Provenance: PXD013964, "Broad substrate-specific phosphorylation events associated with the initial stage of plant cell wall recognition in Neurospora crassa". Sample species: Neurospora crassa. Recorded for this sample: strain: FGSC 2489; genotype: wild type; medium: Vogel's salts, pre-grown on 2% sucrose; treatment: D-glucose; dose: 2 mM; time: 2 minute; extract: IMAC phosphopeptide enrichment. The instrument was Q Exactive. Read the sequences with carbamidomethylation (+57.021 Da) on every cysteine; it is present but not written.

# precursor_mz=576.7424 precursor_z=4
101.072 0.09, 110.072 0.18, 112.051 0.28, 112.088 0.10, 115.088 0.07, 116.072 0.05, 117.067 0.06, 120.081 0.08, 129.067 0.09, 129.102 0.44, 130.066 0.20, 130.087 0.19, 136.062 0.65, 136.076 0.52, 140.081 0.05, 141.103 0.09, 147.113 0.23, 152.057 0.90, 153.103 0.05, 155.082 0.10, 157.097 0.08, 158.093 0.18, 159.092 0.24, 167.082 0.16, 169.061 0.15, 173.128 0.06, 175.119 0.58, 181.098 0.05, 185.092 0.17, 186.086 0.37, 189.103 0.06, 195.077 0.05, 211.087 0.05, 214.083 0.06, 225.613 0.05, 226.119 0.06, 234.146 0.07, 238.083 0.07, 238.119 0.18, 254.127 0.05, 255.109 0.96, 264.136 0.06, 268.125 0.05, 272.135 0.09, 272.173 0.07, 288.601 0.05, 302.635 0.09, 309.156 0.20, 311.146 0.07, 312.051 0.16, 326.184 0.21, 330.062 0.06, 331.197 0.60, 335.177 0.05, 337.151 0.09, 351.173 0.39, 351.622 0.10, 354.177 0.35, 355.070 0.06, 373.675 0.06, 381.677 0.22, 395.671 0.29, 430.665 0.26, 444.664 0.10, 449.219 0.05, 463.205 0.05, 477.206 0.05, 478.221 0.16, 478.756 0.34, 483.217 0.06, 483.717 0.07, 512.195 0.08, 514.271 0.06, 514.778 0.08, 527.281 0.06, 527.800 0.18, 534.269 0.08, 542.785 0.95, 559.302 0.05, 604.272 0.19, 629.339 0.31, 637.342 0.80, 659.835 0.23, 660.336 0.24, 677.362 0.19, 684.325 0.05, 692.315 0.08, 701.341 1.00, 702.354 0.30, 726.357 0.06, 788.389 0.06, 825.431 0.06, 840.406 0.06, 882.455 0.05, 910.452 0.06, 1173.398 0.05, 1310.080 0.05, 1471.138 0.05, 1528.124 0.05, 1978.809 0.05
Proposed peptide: no reliable match
Precursor neutral mass: 2302.940 Da